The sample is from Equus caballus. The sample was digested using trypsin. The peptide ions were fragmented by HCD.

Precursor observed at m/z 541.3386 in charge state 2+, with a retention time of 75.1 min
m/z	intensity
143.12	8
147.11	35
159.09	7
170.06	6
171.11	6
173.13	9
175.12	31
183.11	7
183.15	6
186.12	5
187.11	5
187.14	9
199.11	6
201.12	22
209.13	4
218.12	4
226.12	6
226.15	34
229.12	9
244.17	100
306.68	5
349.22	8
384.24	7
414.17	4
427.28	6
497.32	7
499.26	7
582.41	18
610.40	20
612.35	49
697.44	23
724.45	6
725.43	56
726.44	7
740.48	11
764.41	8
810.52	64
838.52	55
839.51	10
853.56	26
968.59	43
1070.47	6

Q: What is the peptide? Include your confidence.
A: IDLNRLLPK, confident, 99%

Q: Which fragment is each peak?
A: 147.11 = y1 +K, 244.17 = y2 +P, 740.48 = y6, 853.56 = y7 +L, 427.28 = y7^2, 968.59 = y8 +D, 229.12 = b2 +ID, 612.35 = b5 +LNR, 306.68 = b5^2, 725.43 = b6 +L, 838.52 = b7 +L, 226.15 = y2-H2O, 201.12 = a2, 697.44 = a6, 810.52 = a7, 384.24 = int(LNR), 497.32 = int(LNRL), 499.26 = int(DLNR)

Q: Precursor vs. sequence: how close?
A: The calculated m/z equals 541.3400; accordingly, the error equals -2.7 ppm.

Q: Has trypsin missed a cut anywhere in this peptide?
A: Number missed: 1, directly after R5.